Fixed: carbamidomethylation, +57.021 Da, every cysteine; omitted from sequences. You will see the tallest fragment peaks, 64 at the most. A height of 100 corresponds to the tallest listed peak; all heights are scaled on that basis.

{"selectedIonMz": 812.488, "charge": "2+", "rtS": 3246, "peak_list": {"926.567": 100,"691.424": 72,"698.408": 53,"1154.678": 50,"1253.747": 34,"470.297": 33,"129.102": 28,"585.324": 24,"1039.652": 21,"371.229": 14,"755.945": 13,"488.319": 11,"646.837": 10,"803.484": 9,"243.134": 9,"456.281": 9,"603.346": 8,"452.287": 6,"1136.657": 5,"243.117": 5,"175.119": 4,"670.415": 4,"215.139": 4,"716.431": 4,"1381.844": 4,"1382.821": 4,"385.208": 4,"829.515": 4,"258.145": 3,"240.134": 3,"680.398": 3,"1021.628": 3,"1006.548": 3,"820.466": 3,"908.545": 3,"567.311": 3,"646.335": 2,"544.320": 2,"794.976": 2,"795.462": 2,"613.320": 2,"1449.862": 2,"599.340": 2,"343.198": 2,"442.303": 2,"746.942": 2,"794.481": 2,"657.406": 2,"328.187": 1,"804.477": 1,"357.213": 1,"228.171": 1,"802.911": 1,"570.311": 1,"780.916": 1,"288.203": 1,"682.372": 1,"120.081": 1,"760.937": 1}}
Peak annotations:
926.567 y8
691.424 y12++
698.408 b6
1154.678 y10
1253.747 y11
470.297 b4
585.324 b5
1039.652 y9
371.229 b3
755.945 y13++
488.319 y4
803.484 p-H2O++
243.134 b2
456.281 KVDL internal
603.346 y5
452.287 b4-H2O
1136.657 b10
175.119 y1
670.415 a6
215.139 a2
716.431 y6
1381.844 y12
829.515 y7
258.145 EK internal
240.134 EK-H2O internal
680.398 b6-H2O
1021.628 b9
908.545 b8
567.311 b5-H2O
795.462 b7
1449.862 b13
343.198 KVD internal
442.303 a4
746.942 y13-H2O++
328.187 VDL internal
357.213 EKV internal
228.171 KV internal
288.203 y2
Hits:
1. IEKVDLPLIDSLIR: near certain
PTMs: none
Elemental formula: C74H130N18O22
Monoisotopic mass: 1622.9607 Da
Observed mass: 1622.961 Da
Order taken from the database: S11-L12

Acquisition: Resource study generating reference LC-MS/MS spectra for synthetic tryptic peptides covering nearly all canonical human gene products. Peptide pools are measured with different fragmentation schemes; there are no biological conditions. Experimental condition: run type: standard. Fragment ions were generated by HCD. Source: synthetic peptides.